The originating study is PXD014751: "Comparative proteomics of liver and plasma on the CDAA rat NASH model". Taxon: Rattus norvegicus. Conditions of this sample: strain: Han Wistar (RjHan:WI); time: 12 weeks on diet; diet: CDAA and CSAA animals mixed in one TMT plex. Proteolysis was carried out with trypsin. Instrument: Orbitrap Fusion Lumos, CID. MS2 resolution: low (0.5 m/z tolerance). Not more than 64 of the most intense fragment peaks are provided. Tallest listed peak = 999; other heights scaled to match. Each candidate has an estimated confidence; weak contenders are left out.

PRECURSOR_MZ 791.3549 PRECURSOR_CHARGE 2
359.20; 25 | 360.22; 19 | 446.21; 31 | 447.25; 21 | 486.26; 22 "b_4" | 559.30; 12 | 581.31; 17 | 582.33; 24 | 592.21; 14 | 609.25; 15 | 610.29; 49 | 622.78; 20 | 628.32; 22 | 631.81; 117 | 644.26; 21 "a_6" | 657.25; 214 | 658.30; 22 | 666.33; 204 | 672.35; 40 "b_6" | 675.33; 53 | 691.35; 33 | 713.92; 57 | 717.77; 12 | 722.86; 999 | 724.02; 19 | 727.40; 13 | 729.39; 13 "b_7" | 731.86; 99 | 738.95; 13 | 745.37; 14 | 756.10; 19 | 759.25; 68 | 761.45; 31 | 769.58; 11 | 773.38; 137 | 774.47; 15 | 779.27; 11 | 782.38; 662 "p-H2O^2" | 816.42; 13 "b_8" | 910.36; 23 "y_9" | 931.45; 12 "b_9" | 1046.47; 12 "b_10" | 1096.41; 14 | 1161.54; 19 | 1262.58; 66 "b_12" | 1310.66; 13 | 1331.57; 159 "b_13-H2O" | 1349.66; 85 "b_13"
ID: (tmt)-AGGAGEGSDDDTSLT
Estimated probability: 0.99
Modifications: a TMT 6/10/11-plex tag on the N-terminus | Chemical formula: C59[13C]4H101N16[15N]O30 | Share of listed intensity explained: 31% | Source protein: StAR-related lipid transfer domain containing 10 (Stard10, Q5BJN1) | Residues: 351-365 | Taxon: Rattus norvegicus | Precursor neutral mass: 1580.695 Da